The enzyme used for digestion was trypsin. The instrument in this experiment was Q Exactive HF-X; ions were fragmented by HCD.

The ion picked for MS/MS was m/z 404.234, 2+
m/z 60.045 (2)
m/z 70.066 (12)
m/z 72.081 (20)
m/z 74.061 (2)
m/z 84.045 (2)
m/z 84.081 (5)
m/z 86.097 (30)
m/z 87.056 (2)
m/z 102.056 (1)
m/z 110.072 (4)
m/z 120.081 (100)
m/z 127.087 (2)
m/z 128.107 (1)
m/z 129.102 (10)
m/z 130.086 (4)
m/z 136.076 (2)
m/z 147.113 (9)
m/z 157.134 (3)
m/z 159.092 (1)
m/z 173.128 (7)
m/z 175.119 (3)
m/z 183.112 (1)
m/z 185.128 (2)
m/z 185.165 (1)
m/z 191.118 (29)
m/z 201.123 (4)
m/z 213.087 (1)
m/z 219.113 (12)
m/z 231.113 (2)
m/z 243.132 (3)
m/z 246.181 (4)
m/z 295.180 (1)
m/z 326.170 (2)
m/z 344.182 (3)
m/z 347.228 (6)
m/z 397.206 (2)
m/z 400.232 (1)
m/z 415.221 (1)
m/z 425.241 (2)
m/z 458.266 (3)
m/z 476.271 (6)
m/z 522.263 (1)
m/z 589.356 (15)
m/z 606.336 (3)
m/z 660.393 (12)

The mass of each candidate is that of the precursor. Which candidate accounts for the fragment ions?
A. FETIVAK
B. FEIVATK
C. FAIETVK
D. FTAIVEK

Candidate C. For the b and y ions, the match counts are 2 for A, 2 for B, 8 for C and 2 for D.

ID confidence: 99%
Ion assignments: imm. V = 72.081, imm. T = 74.061, imm. E-H2O = 84.045, imm. K-NH3 = 84.081, imm. L/I = 86.097, imm. E = 102.056, imm. F = 120.081, y1-H2O = 129.102, y1-NH3 = 130.086, y1 = 147.113, int. AI-CO = 157.134, int. TV-CO = 173.128, int. TV-H2O = 183.112, int. AI = 185.128, a2 = 191.118, int. TV = 201.123, b2 = 219.113, int. IE = 243.132, y2 = 246.181, y5++ = 295.180, int. IET-H2O = 326.170, int. IET = 344.182, y3 = 347.228, int. AIET = 415.221, y4 = 476.271, y5 = 589.356, y6 = 660.393